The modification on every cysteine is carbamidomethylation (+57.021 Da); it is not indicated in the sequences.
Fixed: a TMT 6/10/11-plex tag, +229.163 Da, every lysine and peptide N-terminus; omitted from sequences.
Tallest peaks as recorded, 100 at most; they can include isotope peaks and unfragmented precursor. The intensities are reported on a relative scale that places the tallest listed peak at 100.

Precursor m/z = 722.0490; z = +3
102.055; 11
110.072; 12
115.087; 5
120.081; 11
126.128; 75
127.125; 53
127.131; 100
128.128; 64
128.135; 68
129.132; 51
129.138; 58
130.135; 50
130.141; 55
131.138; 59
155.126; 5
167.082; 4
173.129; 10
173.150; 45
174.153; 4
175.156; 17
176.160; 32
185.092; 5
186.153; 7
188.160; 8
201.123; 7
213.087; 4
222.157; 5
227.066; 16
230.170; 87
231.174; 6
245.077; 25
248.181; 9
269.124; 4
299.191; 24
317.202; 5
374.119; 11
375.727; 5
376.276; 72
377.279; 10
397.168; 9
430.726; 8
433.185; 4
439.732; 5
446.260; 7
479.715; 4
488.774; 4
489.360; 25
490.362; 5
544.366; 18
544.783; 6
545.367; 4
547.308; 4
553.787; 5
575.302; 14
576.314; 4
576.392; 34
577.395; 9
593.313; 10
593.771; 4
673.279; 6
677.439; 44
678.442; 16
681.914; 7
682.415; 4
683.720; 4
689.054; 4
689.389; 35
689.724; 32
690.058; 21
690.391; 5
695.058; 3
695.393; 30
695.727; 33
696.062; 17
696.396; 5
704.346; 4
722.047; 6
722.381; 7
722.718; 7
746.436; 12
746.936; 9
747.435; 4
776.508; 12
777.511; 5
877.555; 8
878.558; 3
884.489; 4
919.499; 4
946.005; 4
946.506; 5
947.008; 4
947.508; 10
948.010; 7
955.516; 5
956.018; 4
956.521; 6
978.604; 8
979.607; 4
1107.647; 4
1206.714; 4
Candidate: S(+79.97)FEERVETTVTSLK 0.99
Modifications: phosphorylation on S1; Calculated monoisotopic mass: 2163.1230 Da; Precursor error: +1.0 ppm; Explained intensity: 73%; Cleavages seen: 12 of 13; Species: Homo sapiens
Ions assigned: 127.131 [reporter], 230.170 [tag ion], 126.128 [reporter], 376.276 [y1], 128.135 [reporter], 128.128 [reporter], 131.138 [reporter], 129.138 [reporter], 130.141 [reporter], 127.125 [reporter], 129.132 [reporter], 130.135 [reporter], 677.439 [y4], 689.389 [precursor-H3PO4+++], 576.392 [y3], 689.724 [precursor-H3PO4+++ M+1], 489.360 [y2], 690.058 [precursor-H3PO4+++ M+2], 678.442 [y4 M+1], 575.302 [b3-H3PO4], 776.508 [y5], 746.436 [y11++], 102.055 [E immonium], 120.081 [F immonium], 377.279 [y1 M+1], 397.168 [b1], 746.936 [y11++ M+1], 577.395 [y3 M+1], 430.726 [b5-H3PO4++], 877.555 [y6], 978.604 [y7], 446.260 [b2-H3PO4], 722.381 [precursor+++ M+1], 681.914 [y10++], 722.718 [precursor+++ M+2], 722.047 [precursor+++], 231.174 [tag ion M+1], 544.783 [b7-H3PO4++], 673.279 [b3], 777.511 [y5 M+1], 490.362 [y2 M+1], 690.391 [precursor-H3PO4+++ M+3], 704.346 [b4-H3PO4], 1206.714 [y9], 479.715 [b5++], 979.607 [y7 M+1], 593.771 [b7++], 576.314 [b3-H3PO4 M+1], 884.489 [y13++], 682.415 [y10++ M+1], 1107.647 [y8], 747.435 [y11++ M+2], 878.558 [y6 M+1]

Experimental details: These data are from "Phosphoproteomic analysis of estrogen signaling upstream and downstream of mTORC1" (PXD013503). The sample material stems from Homo sapiens. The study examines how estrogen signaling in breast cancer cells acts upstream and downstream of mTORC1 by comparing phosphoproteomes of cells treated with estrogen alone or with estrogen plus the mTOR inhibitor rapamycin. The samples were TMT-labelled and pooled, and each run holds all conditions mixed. The sample: strain: MCF-7; material: cells; mixed conditions: estrogen; estrogen plus rapamycin. Acquisition was done on Q Exactive.